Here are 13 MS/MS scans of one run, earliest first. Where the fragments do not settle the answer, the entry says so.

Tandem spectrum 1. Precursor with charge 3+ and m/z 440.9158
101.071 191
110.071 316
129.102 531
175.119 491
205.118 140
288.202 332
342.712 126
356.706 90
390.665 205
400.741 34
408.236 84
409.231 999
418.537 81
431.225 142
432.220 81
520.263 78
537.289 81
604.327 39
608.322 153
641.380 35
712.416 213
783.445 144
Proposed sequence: KRLGDAAAQPHR at M+1 (prob. 90%)
Intensity explained: 64%
From protein: Energy-dependent translational throttle protein EttA (ettA, Q88Q24)
Location: 536-547
Precursor neutral mass: 1319.726 Da (M+1 peak)
Interpreted peaks: 175.119: y1+, 409.231: y3+, 205.118: y3++, 537.289: y4+, 608.322: y5+, 641.380: b6+, 712.416: b7+, 356.706: b7++, 783.445: b8+, 520.263: y4-NH3+, 101.071: Q immonium, 110.071: H immonium

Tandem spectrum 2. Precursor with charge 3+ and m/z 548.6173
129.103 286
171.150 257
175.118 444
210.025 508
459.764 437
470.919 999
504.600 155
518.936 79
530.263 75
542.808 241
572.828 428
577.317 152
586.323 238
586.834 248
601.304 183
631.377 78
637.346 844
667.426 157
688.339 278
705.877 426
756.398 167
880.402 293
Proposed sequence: MTHELTTDRNGVLR at M+1 (prob. 90%)
Intensity explained: 50%
From protein: Lipoprotein (PP_1204, Q88NK3)
Location: 186-199
Precursor neutral mass: 1642.830 Da (M+1 peak)
Interpreted peaks: 175.118: y1+, 572.828: y10++, 637.346: y11++, 705.877: y12++, 470.919: y12+++, 756.398: y13++, 504.600: y13+++

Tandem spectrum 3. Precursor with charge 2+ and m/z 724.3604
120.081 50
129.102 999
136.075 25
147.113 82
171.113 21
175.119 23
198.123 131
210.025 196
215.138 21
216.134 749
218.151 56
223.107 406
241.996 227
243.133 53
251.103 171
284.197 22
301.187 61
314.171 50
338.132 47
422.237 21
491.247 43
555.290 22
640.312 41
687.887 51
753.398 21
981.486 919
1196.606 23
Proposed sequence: SYSKPMLSMGFAK at M+1 (prob. 99%)
Intensity explained: 84%
From protein: Rubredoxin-NAD(+) reductase (alkT, Q88C69)
Location: 40-52
Precursor neutral mass: 1446.706 Da (M+1 peak)
Interpreted peaks: 147.113: y1+, 218.151: y2+, 422.237: y4+, 640.312: y6+, 753.398: y7+, 981.486: y9+, 491.247: y9++, 555.290: y10++, 1196.606: y11+, 251.103: b2+, 338.132: b3+, 129.102: y1-H2O+, 223.107: a2+, 198.123: int SK-H2O, 216.134: int SK, 120.081: F immonium, 136.075: Y immonium

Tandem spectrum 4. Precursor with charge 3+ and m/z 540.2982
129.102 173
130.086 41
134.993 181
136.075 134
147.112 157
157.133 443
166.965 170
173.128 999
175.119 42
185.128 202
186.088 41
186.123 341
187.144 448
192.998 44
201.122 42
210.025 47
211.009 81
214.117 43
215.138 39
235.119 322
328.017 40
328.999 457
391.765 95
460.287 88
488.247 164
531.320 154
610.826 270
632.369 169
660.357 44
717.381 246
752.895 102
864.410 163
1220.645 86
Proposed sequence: LANVC[+57.0215]YDIRGPVLK at M+1 (prob. 90%)
Intensity explained: 33%
From protein: Glutamate-pyruvate aminotransferase AlaA (alaA, Q88LQ7)
Location: 9-22
Precursor neutral mass: 1617.873 Da (M+1 peak)
Interpreted peaks: 147.112: y1+, 391.765: y7++, 1220.645: y10+, 610.826: y10++, 660.357: y11++, 717.381: y12++, 752.895: y13++, 185.128: b2+, 129.102: y1-H2O+, 130.086: y1-NH3+, 157.133: a2+, 136.075: Y immonium

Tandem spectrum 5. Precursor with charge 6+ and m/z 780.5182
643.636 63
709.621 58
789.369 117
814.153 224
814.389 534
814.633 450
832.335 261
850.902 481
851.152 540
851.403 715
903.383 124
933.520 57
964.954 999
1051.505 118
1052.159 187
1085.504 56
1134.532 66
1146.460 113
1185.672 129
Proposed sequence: SGHWSNYAENMFTTSSESRDYAVKPMNC[+57.0215]PC[+57.0215]HVQVFNQGLK at M+1 (prob. 45%); SGHWSNYAENM[+15.9949]FTTSSESRDFAVKPMNC[+57.0215]PC[+57.0215]HVQVFNQGLK at M+1 (prob. 10%)
Precursor neutral mass: 4677.066 Da (M+1 peak)
Interpreted peaks for the leading candidate: 933.520: y8+, 850.902: y14++, 964.954: y16++, 643.636: y16+++, 1051.505: y27+++, 832.335: b7+, 903.383: b8+, 1146.460: b10+, 851.403: y14++ iso1

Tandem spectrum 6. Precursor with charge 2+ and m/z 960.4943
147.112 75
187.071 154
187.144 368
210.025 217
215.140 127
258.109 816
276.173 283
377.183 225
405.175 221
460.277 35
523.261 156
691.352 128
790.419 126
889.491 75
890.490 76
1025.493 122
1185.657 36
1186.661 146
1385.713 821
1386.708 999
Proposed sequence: GEAFKPLNEAQAMAALEK at M+2 (prob. 90%)
Intensity explained: 70%
From protein: DNA topoisomerase 1 (topA, Q88KZ9)
Location: 249-266
Precursor neutral mass: 1918.974 Da (M+2 peak)
Interpreted peaks: 147.112: y1+, 460.277: y4+, 1385.713: y13+, 187.071: b2+, 258.109: b3+, 405.175: b4+, 377.183: a4+, 276.173: int FK, 1386.708: y13+ iso1

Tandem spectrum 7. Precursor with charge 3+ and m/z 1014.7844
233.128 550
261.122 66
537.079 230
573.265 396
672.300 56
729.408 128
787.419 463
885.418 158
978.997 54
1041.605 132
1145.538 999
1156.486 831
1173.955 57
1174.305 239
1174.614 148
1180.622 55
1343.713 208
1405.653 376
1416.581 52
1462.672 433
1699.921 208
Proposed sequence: QVRDYDTYDPYYGPYPYGGVGYGGYR at M+1 (prob. 90%)
Intensity explained: 67%
From protein: DUF4136 domain-containing protein (PP_0577, Q88QB7)
Location: 136-161
Precursor neutral mass: 3041.331 Da (M+1 peak)
Interpreted peaks: 672.300: y6+, 885.418: y9+, 1145.538: y11+, 573.265: y11++, 1405.653: y13+, 1462.672: y14+, 1156.486: b9+, 1416.581: b11+, 233.128: int PY-CO, 261.122: int PY

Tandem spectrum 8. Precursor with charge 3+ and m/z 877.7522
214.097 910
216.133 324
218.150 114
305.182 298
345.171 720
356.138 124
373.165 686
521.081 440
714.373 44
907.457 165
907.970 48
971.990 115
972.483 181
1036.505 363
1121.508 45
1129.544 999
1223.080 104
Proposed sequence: WWWEESTQKEC[+57.0215]GLHAGNLISKA at M+1 (prob. 70%); WWWEESTQKEC[+57.0215]GLHAGNLITKG at M+1 (prob. 20%)
Precursor neutral mass: 2630.235 Da (M+1 peak)
Interpreted peaks for the leading candidate: 218.150: y2+, 305.182: y3+, 907.457: y17++, 971.990: y18++, 1036.505: y19++, 1129.544: y20++, 373.165: b2+, 345.171: a2+, 216.133: int SK, 972.483: y18++ iso1

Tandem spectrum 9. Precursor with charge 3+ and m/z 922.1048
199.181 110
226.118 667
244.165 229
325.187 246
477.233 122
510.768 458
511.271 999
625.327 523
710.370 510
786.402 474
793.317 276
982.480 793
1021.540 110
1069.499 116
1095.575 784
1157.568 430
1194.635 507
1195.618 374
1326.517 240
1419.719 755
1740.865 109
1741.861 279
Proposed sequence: GPM[+15.9949]QDTYPEGSYPQVIDELTYSVR at M+3 (prob. 60%)
Precursor neutral mass: 2763.293 Da (M+3 peak)
Interpreted peaks: 625.327: y5+, 982.480: y8+, 1095.575: y9+, 1194.635: y10+, 1419.719: y12+, 710.370: y12++, 1157.568: y20-H2O++, 226.118: int PQ, 325.187: int PQV

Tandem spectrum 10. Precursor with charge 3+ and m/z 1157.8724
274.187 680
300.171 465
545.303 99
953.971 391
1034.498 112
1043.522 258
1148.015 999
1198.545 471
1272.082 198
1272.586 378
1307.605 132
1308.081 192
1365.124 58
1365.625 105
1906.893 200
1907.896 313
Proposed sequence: LWVDDLNAFTPMC[+57.0215]PGADATAAQQWQHGVDVR at M+2 (prob. 75%); LWVDDLN[+0.9840]AFTPMC[+57.0215]PGADATAAQQWQHGVDVR at M+1 (prob. 15%)
From protein: Protein-arginine rhamnosyltransferase (earP, Q88LS1)
Location: 38-68
Precursor neutral mass: 3470.595 Da (M+2 peak)
Interpreted peaks for the leading candidate: 274.187: y2+, 545.303: y5+, 1906.893: y18+, 953.971: y18++, 1148.015: y21++, 1198.545: y22++, 1272.082: y23++, 1307.605: y24++, 300.171: b2+, 1272.586: y23++ iso1, 1907.896: y18+ iso1

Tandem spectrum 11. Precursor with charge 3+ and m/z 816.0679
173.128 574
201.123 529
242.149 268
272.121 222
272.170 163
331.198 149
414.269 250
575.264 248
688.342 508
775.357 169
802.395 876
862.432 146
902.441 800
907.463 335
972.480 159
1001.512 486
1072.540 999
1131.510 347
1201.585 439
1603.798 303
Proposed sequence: QGFAGWQVEQLEAVDVIEDSPK at M+1 (prob. 90%)
Intensity explained: 55%
From protein: Thiopurine S-methyltransferase (tpm, Q88LQ9)
Location: 177-198
Precursor neutral mass: 2445.182 Da (M+1 peak)
Interpreted peaks: 331.198: y3+, 575.264: y5+, 688.342: y6+, 902.441: y8+, 1001.512: y9+, 1072.540: y10+, 1201.585: y11+, 775.357: b7+, 1131.510: b10+, 242.149: int QL

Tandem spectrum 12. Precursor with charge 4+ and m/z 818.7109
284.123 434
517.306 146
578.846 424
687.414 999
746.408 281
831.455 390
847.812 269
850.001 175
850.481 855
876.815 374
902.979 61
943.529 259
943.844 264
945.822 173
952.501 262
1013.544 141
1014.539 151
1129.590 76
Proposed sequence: ELSLSLSPEALDKLIAVGYDPVYGARPLKR at M+1 (prob. 60%)
Precursor neutral mass: 3270.814 Da (M+1 peak)
Interpreted peaks: 578.846: y10++, 746.408: y13++, 831.455: y15++, 847.812: y23+++, 876.815: y24+++, 943.529: y26+++, 952.501: b27+++

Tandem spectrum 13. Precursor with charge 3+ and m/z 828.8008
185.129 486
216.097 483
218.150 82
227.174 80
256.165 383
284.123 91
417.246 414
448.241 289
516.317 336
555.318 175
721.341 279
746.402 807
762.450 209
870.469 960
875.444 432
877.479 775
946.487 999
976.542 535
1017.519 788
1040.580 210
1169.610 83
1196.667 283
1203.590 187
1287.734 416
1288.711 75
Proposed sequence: ALAAEVAALKNGSPTLVDFVVGNVK at M+1 (prob. 90%)
Intensity explained: 41%
From protein: NH(3)-dependent NAD(+) synthetase (nadE, Q88DF6)
Location: 121-145
Precursor neutral mass: 2483.381 Da (M+1 peak)
Interpreted peaks: 417.246: y4+, 516.317: y5+, 762.450: y7+, 877.479: y8+, 976.542: y9+, 1287.734: y12+, 185.129: b2+, 256.165: b3+, 555.318: b6+, 1196.667: b13+

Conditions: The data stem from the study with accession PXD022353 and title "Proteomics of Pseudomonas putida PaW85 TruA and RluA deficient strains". The specimen is from Pseudomonas putida KT2440. The sample: strain: PaW85 (KT2440 isogenic); material: whole cells; genotype: truA deletion; medium: M9 glucose + casamino acids; time: mid-log phase. Proteins were subjected to digestion with trypsin. Analysis was carried out on LTQ Orbitrap XL.